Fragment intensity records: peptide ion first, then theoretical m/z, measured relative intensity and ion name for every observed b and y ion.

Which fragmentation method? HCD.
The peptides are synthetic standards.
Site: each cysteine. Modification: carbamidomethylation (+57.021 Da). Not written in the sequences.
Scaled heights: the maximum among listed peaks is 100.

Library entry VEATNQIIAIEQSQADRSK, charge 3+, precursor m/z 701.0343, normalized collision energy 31
147.113 4 y1
229.118 100 b2
300.155 18 b3
390.246 16 y3
396.204 2 y7++
401.203 4 b4
460.233 3 y8++
505.273 7 y4
515.246 3 b5
524.755 8 y9++
576.310 12 y5
581.297 13 y10++
616.815 30 y11++
643.305 4 b6
673.357 58 y12++
704.369 8 y6
729.899 45 y13++
756.389 3 b7
791.401 22 y7
793.928 24 y14++
850.950 31 y15++
901.474 40 y16++
919.459 24 y8
936.992 92 y17++
940.510 2 b9
1001.514 26 y18++
1048.502 40 y9
1161.586 25 y10
1232.623 45 y11
1345.707 38 y12
1458.791 8 y13
1586.850 1 y14

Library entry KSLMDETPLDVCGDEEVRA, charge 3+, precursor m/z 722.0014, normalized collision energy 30
216.134 4 b2
246.156 16 y2
329.218 5 b3
345.224 17 y3
451.718 8 b8++
460.259 6 b4
468.198 32 y8++
474.267 15 y4
517.732 8 y9++
565.774 19 b10++
575.286 14 b5
603.310 25 y5
615.308 6 b11++
680.314 10 y12++
704.328 19 b6
718.337 21 y6
775.358 100 y7
805.376 71 b7
935.389 96 y8
1015.513 17 b9
1034.457 14 y9
1130.540 59 b10
1149.484 19 y10
1229.608 12 b11

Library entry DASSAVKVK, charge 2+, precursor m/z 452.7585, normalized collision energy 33
147.113 77 y1
187.071 78 b2
246.181 16 y2
374.276 23 y3
473.345 16 y4
544.382 31 y5
631.414 57 y6
718.446 100 y7

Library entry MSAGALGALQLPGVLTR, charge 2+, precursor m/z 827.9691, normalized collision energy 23
175.119 3 y1
219.080 1 b2
276.167 6 y2
290.117 1 b3
347.138 1 b4
389.251 18 y3
418.175 13 b5
531.260 25 b6
545.341 3 y5
588.281 9 b7
619.385 7 y12++
642.393 100 y6
659.318 20 b8
683.414 6 y14++
718.933 12 y15++
755.477 37 y7
762.449 3 y16++
772.402 22 b9
883.536 52 y8
900.461 25 b10
996.620 40 y9
1013.545 47 b11
1067.657 20 y10
1124.679 72 y11
1237.763 27 y12
1266.688 10 b14
1365.821 3 y14
1379.771 3 b15